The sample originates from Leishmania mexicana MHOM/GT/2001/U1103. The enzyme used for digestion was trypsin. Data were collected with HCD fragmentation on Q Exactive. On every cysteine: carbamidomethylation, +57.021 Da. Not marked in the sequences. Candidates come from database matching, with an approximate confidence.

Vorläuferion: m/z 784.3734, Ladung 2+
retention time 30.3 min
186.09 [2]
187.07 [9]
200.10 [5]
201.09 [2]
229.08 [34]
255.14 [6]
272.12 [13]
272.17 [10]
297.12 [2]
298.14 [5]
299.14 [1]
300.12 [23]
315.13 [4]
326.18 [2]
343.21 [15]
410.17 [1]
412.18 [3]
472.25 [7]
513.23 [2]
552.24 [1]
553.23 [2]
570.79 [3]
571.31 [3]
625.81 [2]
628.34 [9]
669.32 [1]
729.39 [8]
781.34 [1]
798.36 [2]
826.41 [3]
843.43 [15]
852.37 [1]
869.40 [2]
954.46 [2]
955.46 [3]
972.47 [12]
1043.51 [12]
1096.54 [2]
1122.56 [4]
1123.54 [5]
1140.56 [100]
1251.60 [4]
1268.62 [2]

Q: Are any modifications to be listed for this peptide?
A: Yes, report acetylation on the N-terminus.

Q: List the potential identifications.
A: [Acetyl]-ADAQPAENTGVEAPR
Estimated confidence: 0.99
Could also be: none close

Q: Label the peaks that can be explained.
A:
- y2, 272.17
- y3, 343.21
- y4, 472.25
- y5, 571.31
- y6, 628.34
- y7, 729.39
- y8, 843.43
- y9, 972.47
- y10, 1043.51
- y11, 1140.56
- y11^2+, 570.79
- y12, 1268.62
- b2, 229.08
- b3, 300.12
- y2-NH3, 255.14
- y3-NH3, 326.18
- y8-NH3, 826.41
- y9-H2O, 954.46
- y9-NH3, 955.46
- y11-H2O, 1122.56
- y11-NH3, 1123.54
- y12-NH3, 1251.60
- y12-H2O^2+, 625.81
- b4-H2O, 410.17
- a2, 201.09
- a3, 272.12
- internal DA, 187.07
- internal AQ, 200.10
- internal PAE, 298.14
- internal DAQ, 315.13
- internal DAQP, 412.18
- internal PAENT, 513.23

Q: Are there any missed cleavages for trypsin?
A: There are none.